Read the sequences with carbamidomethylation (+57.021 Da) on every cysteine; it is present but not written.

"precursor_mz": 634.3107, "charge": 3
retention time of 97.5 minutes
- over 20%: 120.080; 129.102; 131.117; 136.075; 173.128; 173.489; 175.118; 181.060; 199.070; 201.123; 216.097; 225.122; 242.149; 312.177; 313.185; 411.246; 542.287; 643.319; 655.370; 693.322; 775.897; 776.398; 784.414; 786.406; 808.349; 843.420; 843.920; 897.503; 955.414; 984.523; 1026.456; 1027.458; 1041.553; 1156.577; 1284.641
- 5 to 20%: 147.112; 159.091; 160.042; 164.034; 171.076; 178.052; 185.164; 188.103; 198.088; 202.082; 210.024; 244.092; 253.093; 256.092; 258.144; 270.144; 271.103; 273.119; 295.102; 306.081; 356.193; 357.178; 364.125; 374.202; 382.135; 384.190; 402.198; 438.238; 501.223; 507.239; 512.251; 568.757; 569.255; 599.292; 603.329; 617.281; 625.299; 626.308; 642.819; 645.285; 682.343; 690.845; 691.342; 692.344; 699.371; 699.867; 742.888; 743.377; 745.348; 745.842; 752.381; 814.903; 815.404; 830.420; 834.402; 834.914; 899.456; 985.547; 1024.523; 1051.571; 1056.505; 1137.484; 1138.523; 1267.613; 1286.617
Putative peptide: SQGGSSLQDGSLELMVHR, 0.99
Mods: none
Calculated monoisotopic mass: 1899.9109 Da
Error: -0.3 ppm
Explained intensity: 55%
Bond coverage: 16 of 17
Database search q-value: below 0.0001
Protein's organism: Mus musculus
Fragment assignments: int(SL-CO) = 173.128 | y1 = 175.118 | a2 = 188.103 | b2-H2O = 198.088 | b2-NH3 = 199.070 | int(SL) = 201.123 | int(GGS) = 202.082 | b2 = 216.097 | int(LQ) = 242.149 | int(QD) = 244.092 | b3-NH3 = 256.092 | int(GSL) = 258.144 | b3 = 273.119 | y2 = 312.177 | int(LQD) = 357.178 | y6-NH3++ = 384.190 | y3 = 411.246 | y4 = 542.287 | b7 = 617.281 | y11++ = 642.819 | y11++ iso1 = 643.319 | y5 = 655.370 | y12-NH3++ = 690.845 | y12-NH3++ iso1 = 691.342 | y12++ = 699.371 | y12++ iso1 = 699.867 | y13++ = 742.888 | b8 = 745.348 | y6 = 784.414 | y14++ = 786.406 | y15++ = 814.903 | y15++ iso1 = 815.404 | y16-H2O++ = 834.402 | y16-NH3++ = 834.914 | y16++ = 843.420 | y16++ iso1 = 843.920 | y7 = 897.503 | y8 = 984.523 | y9-NH3 = 1024.523 | y9 = 1041.553 | y10 = 1156.577 | y11-NH3 = 1267.613 | y11 = 1284.641

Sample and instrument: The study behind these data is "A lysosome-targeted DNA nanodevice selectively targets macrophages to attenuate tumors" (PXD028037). Sample organism: Mus musculus. Proteins were proteolysed with trypsin. Instrument used: Orbitrap Fusion Lumos. Fragmentation used: HCD.